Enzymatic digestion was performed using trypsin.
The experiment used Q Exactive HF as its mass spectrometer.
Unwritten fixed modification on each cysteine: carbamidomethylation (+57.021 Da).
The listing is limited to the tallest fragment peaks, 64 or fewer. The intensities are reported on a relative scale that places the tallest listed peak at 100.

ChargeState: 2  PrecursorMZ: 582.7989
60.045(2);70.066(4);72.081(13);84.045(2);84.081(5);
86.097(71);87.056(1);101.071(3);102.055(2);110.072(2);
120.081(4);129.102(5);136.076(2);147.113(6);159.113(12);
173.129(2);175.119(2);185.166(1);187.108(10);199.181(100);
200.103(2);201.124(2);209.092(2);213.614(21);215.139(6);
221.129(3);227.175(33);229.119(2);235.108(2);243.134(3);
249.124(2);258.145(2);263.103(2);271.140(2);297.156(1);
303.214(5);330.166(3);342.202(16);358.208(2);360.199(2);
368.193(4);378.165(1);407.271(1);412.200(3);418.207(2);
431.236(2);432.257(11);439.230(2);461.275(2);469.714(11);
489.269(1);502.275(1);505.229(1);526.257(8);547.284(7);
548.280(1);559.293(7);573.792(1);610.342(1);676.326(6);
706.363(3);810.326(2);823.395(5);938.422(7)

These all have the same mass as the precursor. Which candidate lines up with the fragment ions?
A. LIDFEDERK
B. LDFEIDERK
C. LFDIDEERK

A
Series b and y, matched ions: 13 for A, 7 for B and 6 for C.

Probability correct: 99%
Annotated peaks:
84.045,imm. E-18
84.081,imm. K-17
86.097,imm. L/I
102.055,imm. E
120.081,imm. F
129.102,y1-18
147.113,y1
199.181,a2
201.124,internal-ID-28
227.175,b2
229.119,internal-ID
235.108,internal-DF-28
263.103,internal-DF
303.214,y2
342.202,b3
412.200,y6(2+)
432.257,y3
461.275,a4
469.714,y7(2+)
489.269,b4
505.229,internal-IDFE
526.257,y8(2+)
547.284,y4
573.792,prec-18(2+)
676.326,y5
823.395,y6
938.422,y7